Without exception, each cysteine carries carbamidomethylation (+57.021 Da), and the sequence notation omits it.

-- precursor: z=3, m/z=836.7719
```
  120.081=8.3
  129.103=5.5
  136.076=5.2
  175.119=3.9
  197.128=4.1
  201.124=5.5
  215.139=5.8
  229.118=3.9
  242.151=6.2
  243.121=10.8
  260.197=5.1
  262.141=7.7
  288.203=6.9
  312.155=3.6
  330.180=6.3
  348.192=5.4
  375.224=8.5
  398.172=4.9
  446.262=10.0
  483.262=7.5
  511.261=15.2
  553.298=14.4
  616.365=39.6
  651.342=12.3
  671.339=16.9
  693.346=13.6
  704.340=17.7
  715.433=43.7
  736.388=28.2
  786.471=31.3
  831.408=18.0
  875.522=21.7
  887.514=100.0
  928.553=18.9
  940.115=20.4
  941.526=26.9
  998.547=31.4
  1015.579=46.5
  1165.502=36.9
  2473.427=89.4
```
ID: ISFYIQNQGEEALQTAVGLALDK (99%)
Modifications: none
Chemical formula: C112H178N28O37
Theoretical neutral mass: 2507.2908 Da
Explained intensity: 51%
Cleavages seen: 11 of 22
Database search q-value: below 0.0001
Measured neutral mass: 2507.294 Da
Stretches of unproven order: I1-S2, I5-L13, G18-L19, D22-K23
Matched peaks:
```
  120.081=8.3 imm(F)
  129.103=5.5 y1-18
  136.076=5.2 imm(Y)
  175.119=3.9 ?
  197.128=4.1 ?
  201.124=5.5 b2
  215.139=5.8 ?
  229.118=3.9 int(LD)
  242.151=6.2 int(IQ)
  243.121=10.8 ?
  260.197=5.1 ?
  262.141=7.7 y2
  288.203=6.9 ?
  312.155=3.6 ?
  330.180=6.3 b3-18
  348.192=5.4 b3
  375.224=8.5 y3
  398.172=4.9 int(SFY)
  446.262=10.0 y4
  483.262=7.5 a4
  511.261=15.2 b4
  553.298=14.4 ?
  616.365=39.6 y6
  651.342=12.3 ?
  671.339=16.9 ?
  693.346=13.6 ?
  704.340=17.7 ?
  715.433=43.7 y7
  736.388=28.2 ?
  786.471=31.3 y8
  831.408=18.0 ?
  875.522=21.7 ?
  887.514=100.0 y9
  928.553=18.9 ?
  940.115=20.4 ?
  941.526=26.9 ?
  998.547=31.4 y10-17
  1015.579=46.5 y10
  1165.502=36.9 ?
  2473.427=89.4 ?
```

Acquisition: Species listed for the study: Homo sapiens and Toxoplasma gondii RH. Conditions of this sample: strain: RH AP2XII-1 mAID / AP2XI-2 mAID; material: infected human foreskin fibroblast cells; genotype: AP2XII-1 and AP2XI-2 conditional double knockdown (auxin-inducible degron); treatment: indole-3-acetic acid (AP2 depletion); time: 48 h; medium: DMEM with 10% fetal bovine serum. The digestion used trypsin. For these measurements the instrument was Q Exactive HF.